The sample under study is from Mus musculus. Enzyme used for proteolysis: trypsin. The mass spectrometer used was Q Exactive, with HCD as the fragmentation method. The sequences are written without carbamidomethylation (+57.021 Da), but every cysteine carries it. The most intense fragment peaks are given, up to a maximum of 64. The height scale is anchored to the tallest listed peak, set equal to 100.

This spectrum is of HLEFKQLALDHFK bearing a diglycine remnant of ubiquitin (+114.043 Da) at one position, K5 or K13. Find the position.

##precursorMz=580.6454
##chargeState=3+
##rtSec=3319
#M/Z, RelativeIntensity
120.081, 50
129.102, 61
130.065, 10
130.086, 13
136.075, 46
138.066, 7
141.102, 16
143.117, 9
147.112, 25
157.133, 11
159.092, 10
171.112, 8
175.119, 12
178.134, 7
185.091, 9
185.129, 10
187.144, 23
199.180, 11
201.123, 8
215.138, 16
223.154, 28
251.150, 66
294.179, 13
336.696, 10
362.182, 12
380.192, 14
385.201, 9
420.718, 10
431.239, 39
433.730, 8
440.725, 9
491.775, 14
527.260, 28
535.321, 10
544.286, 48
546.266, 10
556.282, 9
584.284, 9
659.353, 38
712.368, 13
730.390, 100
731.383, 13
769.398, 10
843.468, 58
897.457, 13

K5, not K13, is consistent with y3 at 431.239, y6 at 730.390 and y7 at 843.468. Assigned site K5: HLEFK[+114.0429]QLALDHFK.

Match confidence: 0.99
Annotated peaks: Imm-F = 120.081, y1-H2O = 129.102, y1-NH3 = 130.086, y1 = 147.112, int LA-CO = 157.133, int LA = 185.129, a2 = 223.154, b2 = 251.150, y2 = 294.179, b3-H2O = 362.182, b3 = 380.192, b5++ = 385.201, y3 = 431.239, b4 = 527.260, y4 = 546.266, y5 = 659.353, y6-H2O = 712.368, y6 = 730.390, b5 = 769.398, y7 = 843.468, b6 = 897.457